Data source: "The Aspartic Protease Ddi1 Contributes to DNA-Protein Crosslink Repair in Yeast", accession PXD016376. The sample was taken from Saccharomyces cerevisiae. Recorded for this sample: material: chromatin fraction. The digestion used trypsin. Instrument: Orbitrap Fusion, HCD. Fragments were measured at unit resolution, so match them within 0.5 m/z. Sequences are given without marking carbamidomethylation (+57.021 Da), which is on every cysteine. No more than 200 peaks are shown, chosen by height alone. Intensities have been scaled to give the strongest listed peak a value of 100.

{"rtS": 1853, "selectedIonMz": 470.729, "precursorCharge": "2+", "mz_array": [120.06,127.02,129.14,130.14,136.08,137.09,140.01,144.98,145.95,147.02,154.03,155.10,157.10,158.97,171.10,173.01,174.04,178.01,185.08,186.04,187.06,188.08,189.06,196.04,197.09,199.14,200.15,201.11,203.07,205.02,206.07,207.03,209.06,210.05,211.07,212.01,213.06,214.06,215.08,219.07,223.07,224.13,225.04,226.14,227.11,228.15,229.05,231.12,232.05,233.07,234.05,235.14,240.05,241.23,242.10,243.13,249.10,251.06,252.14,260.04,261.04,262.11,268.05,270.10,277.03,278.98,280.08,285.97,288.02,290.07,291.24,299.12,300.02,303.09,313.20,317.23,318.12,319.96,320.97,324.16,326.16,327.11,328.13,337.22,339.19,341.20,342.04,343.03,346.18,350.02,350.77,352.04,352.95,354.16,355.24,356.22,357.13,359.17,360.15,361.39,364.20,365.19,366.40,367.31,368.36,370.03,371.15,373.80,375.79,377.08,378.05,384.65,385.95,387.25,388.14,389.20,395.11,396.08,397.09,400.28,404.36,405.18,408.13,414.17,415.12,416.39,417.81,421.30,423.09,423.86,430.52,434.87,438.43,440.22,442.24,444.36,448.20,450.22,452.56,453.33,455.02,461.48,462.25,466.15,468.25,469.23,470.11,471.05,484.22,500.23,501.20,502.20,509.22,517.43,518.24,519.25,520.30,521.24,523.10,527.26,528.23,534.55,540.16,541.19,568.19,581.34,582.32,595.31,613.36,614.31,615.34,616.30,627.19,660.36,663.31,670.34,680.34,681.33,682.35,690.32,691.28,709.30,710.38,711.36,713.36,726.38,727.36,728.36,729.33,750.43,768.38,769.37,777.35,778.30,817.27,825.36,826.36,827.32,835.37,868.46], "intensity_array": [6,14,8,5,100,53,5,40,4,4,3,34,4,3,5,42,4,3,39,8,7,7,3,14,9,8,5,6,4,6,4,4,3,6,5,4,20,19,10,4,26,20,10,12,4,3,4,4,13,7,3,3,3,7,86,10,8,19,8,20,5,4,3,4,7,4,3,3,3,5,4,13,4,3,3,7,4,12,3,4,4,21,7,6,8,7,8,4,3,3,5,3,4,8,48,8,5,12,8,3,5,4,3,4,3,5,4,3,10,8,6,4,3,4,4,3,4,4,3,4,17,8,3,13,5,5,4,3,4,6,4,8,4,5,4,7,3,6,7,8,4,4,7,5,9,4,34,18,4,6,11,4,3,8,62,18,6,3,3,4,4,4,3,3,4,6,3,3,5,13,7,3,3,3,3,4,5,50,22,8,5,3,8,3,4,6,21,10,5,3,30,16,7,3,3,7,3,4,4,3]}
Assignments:
- y1 +K(+8), 155.10
- y2 +S, 242.10
- y3 +L, 355.24
- y4 +Y, 518.24
- y5 +Y, 681.33
- y6 +S, 768.38
- y7 +G, 825.36
- b2 +DG, 173.01
- b3 +S, 260.04
- b4 +Y, 423.09
- y4-NH3, 501.20
- b5-H2O, 568.19
- a2, 144.98
- a3, 232.05
- immonium Y, 136.08
- y3 isotope, 356.22
- y4-NH3 isotope, 502.20
- y4 isotope, 519.25
- y5 isotope, 682.35
- y6 isotope, 769.37
- y7 isotope, 826.36
Match: DGSYYLSK(+8), near certain
Modified residues: a heavy SILAC label on K8; Molecular formula: C36[13C]6H61N7[15N]2O15; Share of listed intensity explained: 34%; Bonds covered: 7 of 7; Taxon: Saccharomyces cerevisiae